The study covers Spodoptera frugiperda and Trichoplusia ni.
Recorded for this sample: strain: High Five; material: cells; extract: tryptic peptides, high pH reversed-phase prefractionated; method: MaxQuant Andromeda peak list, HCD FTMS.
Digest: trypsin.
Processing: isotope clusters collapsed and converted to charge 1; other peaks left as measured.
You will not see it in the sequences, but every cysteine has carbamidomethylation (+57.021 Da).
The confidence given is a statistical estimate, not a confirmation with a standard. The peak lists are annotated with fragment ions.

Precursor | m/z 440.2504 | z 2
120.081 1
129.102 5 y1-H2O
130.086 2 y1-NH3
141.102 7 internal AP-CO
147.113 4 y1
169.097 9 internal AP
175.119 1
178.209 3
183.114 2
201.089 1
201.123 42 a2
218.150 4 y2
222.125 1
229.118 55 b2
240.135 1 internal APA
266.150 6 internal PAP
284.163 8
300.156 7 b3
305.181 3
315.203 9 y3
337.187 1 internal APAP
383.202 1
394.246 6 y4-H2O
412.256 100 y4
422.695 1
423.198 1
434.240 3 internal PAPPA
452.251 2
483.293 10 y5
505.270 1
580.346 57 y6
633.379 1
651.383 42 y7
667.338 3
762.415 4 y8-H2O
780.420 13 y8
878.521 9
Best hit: VEAPAPPAK [near certain, 99%]
Chemical formula: C40H66N10O12
Explained intensity: 91%